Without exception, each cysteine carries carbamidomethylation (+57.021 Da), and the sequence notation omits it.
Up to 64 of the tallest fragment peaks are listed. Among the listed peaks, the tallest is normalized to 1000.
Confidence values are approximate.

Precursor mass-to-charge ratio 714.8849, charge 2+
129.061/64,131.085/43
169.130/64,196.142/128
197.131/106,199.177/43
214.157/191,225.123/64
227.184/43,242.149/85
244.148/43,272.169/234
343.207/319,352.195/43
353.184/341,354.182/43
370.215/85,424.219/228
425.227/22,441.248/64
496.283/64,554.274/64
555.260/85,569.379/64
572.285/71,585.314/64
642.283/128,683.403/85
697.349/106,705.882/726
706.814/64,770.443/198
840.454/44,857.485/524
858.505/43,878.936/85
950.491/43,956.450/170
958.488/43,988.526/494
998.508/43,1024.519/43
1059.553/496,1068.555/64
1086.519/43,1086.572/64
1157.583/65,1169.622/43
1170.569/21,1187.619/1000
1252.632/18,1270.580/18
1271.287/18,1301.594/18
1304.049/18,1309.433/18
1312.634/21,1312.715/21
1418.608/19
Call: QIQAMSSNLIAPR
Estimated confidence: 0.99
Formula: C60H105N19O19S
Calculated monoisotopic mass: 1427.7555 Da
Matched intensity: 81%
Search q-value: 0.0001
Protein's organism: Actinidia chinensis
Neutral mass: 1427.755 Da
Fragment matches:
- 272.169: y2+
- 343.207: y3+
- 569.379: y5+
- 770.443: y7+
- 857.485: y8+
- 988.526: y9+
- 1059.553: y10+
- 1187.619: y11+
- 242.149: b2+
- 370.215: b3+
- 441.248: b4+
- 572.285: b5+
- 1086.572: b10+
- 1157.583: b11+
- 840.454: y8-NH3+
- 1169.622: y11-H2O+
- 585.314: y11-H2O++
- 225.123: b2-NH3+
- 352.195: b3-H2O+
- 353.184: b3-NH3+
- 424.219: b4-NH3+
- 554.274: b5-H2O+
- 555.260: b5-NH3+
- 642.283: b6-NH3+
- 956.450: b9-NH3+
- 1068.555: b10-H2O+
- 214.157: a2+
- 705.882: precursor-H2O++

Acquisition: Taxon: Actinidia chinensis. Extracellular vesicles (pollensomes) were isolated from the medium of kiwi pollen germinated in vitro and profiled by proteomics. The aim was to characterise the vesicle proteome and its markers such as ALIX homolog. Experimental condition: material: extracellular vesicles from pollen; treatment: germinated pollen; medium: germination medium (10% sucrose, boric acid, calcium nitrate). For digestion, trypsin was used. Which instrument? TripleTOF 6600.